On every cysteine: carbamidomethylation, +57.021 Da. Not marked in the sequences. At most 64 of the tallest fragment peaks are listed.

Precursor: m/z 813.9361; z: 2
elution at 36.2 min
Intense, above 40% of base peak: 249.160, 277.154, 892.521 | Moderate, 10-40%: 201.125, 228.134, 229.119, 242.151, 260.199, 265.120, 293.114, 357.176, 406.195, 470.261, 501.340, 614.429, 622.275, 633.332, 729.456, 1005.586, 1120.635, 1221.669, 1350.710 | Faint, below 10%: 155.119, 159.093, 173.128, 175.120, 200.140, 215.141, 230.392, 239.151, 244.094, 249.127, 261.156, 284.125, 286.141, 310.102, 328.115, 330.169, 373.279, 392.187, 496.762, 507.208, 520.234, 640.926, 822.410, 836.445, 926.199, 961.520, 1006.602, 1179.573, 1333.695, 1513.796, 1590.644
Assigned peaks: 201.125 int(DI-CO), 229.119 int(DI), 242.151 int(IQ), 249.160 a2, 260.199 y2, 265.120 int(YE-CO), 277.154 b2, 293.114 int(YE), 330.169 int(TDI), 357.176 int(DIQ), 373.279 y3, 406.195 b3, 470.261 int(DIQI), 501.340 y4, 507.208 int(DIYD), 614.429 y5, 622.275 b5, 729.456 y6, 892.521 y7, 1005.586 y8, 1120.635 y9, 1221.669 y10, 1333.695 y11-NH3, 1350.710 y11, 1513.796 y12
Hits:
1. IYETDIYDIQIIK, very strong, 99%
Modified residues: none
Error: +1.5 ppm
Bonds covered: 11 of 12
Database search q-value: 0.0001
Precursor neutral mass: 1625.858 Da

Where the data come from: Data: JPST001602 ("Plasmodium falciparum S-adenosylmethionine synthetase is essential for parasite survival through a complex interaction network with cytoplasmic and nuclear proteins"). Sample conditions: organism: Plasmodium falciparum; strain: NF54; extract: streptavidin pull-down of biotinylated proteins; method: nanoLC-MS/MS Orbitrap Exploris 480 DDA positive mode. Peptides were generated by digestion with trypsin. The spectra were recorded with HCD fragmentation.